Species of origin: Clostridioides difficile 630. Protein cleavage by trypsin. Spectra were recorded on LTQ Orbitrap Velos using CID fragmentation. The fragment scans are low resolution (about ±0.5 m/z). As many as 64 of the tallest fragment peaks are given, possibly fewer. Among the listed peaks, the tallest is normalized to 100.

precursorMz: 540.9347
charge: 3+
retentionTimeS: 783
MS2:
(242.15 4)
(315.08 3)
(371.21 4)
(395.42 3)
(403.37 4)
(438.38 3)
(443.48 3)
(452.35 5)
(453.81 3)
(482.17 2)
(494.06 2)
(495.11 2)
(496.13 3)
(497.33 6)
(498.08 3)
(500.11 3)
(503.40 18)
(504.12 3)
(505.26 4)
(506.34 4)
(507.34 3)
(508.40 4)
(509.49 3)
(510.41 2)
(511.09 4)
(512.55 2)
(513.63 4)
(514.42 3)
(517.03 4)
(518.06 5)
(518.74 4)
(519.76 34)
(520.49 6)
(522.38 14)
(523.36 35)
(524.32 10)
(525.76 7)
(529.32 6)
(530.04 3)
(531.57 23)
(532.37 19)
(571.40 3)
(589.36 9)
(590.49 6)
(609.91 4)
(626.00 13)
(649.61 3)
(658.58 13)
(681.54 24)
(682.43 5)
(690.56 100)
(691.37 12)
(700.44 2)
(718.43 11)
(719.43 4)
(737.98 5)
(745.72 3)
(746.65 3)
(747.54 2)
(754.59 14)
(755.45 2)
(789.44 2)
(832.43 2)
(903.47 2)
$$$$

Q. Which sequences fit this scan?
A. IKEAEM[Oxidation]NAEADKQK
Match probability: 99%

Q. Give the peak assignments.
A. 242.15 b2+, 371.21 b3+, 403.37 y3+, 503.40 y13+++, 589.36 y5+, 626.00 y11++, 681.54 y12-H2O++, 690.56 y12++, 718.43 y6+ or b6+, 754.59 y13++, 789.44 y7+, 832.43 b7+

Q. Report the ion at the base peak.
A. Assignment for m/z 690.56: y12++, i.e. the last 12 residues (EAEMNAEADKQK), charge 2+.

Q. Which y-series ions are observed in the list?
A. y3, y5, y7, y11, y12 and y13.

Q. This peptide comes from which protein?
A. Chaperone protein DnaK (dnaK, Q182E8), residues 488 to 501.